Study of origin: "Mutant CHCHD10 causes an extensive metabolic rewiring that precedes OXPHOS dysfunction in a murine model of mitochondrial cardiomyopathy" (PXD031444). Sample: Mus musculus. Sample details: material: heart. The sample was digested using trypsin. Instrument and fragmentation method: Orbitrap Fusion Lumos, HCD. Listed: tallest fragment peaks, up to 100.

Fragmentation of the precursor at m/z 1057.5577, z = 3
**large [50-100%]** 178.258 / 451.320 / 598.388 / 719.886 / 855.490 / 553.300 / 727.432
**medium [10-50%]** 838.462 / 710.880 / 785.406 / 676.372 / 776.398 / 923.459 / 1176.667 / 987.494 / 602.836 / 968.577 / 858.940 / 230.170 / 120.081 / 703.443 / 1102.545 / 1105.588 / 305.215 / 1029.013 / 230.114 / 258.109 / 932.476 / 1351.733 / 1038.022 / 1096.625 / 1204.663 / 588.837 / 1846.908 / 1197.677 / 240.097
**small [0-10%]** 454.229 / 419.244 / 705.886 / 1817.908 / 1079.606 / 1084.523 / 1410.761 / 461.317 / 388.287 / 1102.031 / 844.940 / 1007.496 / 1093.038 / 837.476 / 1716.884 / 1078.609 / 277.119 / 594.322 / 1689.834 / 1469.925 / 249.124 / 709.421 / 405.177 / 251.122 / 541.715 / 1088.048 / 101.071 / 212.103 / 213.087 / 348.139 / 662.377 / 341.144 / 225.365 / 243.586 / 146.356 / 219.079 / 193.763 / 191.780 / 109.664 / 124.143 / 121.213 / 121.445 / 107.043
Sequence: [TMTpro]-RIEGGSSNVFSMFEQTQIQEFK[TMTpro] - high
Mods: a TMTpro tag on the N-terminus and a TMTpro tag on K22
Molecular formula: C128[13C]14H222N32[15N]4O43S
Mass error: +4.7 ppm
Intensity explained: 73%
Backbone bonds with an ion: 16 of 21
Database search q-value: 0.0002
Neutral mass: 3169.651 Da
Fragment assignments: imm Q at 101.071, imm F at 120.081, internal QT-18 at 212.103, internal SM at 219.079, internal QT at 230.114, internal EQ-18 at 240.097, internal FE-28 at 249.124, internal EQ at 258.109, internal FE at 277.119, whole tag at 305.215, internal FEQ at 405.177, y4-18^2 at 419.244, y1 at 451.320, b1 at 461.317, b8^2 at 553.300, b9-17^2 at 594.322, y2 at 598.388, b9^2 at 602.836, b10^2 at 676.372, b3 at 703.443, y3-18 at 709.421, b11-18^2 at 710.880, b11^2 at 719.886, y3 at 727.432, b12-18^2 at 776.398, b12^2 at 785.406, y4-18 at 837.476, y4-17 at 838.462, y4 at 855.490, b13^2 at 858.940, b14^2 at 923.459, y5 at 968.577, b15^2 at 987.494, b16-18^2 at 1029.013, b16^2 at 1038.022, y6-17 at 1079.606, b17-18^2 at 1093.038, y6 at 1096.625, b8 at 1105.588, a9 at 1176.667, y7 at 1197.677, b9 at 1204.663, b10 at 1351.733, b13 at 1716.884